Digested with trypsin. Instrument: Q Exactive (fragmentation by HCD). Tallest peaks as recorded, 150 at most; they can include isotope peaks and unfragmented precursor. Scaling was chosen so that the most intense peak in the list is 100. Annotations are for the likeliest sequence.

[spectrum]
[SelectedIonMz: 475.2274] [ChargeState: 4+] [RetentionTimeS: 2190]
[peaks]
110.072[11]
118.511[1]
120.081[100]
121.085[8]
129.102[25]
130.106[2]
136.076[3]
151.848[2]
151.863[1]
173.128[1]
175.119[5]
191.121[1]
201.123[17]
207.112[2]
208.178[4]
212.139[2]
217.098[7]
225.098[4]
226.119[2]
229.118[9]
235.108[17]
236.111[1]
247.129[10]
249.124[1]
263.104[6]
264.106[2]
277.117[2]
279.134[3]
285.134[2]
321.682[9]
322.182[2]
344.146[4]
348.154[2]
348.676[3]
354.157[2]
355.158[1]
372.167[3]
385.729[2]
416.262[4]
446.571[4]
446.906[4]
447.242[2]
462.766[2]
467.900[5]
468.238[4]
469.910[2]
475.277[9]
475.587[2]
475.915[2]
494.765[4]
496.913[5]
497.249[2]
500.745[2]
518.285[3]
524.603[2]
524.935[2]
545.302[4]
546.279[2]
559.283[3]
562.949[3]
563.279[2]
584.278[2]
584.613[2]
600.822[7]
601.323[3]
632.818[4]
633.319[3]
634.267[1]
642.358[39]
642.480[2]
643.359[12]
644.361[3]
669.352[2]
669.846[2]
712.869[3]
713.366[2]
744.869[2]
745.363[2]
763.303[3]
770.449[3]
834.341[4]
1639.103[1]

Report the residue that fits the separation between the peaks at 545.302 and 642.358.
Gap 97.056: proline (P), residue mass 97.053.

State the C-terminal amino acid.
Arginine (R).

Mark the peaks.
[(175.119, "y1 +R"), (416.262, "y3 +QI"), (545.302, "y4 +E"), (642.358, "y5 +P"), (321.682, "y5++"), (770.449, "y6 +K"), (385.729, "y6++"), (494.765, "y8++ +AM[+15.9949]"), (559.283, "y9++ +E"), (632.818, "y10++ +F"), (467.900, "y11+++ +H"), (744.869, "y12++ +S"), (496.913, "y12+++"), (584.278, "y14+++ +DF"), (263.104, "b2 +FD"), (634.267, "b5 +FSH"), (462.766, "y8-CH4SO++"), (600.822, "y10-CH4SO++"), (712.869, "y12-CH4SO++"), (235.108, "a2"), (225.098, "SH internal"), (249.124, "FE-CO internal"), (277.117, "FE internal"), (285.134, "HF internal"), (348.154, "FEA internal"), (354.157, "FSH-H2O internal"), (355.158, "PEQ internal"), (372.167, "FSH internal"), (110.072, "H immonium"), (120.081, "F immonium"), (121.085, "F immonium 13C"), (236.111, "a2 13C"), (264.106, "b2 13C"), (322.182, "y5++ 13C"), (468.238, "y11+++ 13C"), (497.249, "y12+++ 13C"), (584.613, "y14+++ 13C"), (601.323, "y10-CH4SO++ 13C"), (633.319, "y10++ 13C"), (643.359, "y5 13C"), (644.361, "y5 13C2"), (713.366, "y12-CH4SO++ 13C")]

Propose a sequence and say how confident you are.
FDFSHFEAM[+15.9949]KPEQIR
Match probability: 0.99

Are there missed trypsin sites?
Count: 0.

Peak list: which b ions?
b2 and b5.

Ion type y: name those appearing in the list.
y1, y3, y4, y5, y6, y8, y9, y10, y11, y12 and y14.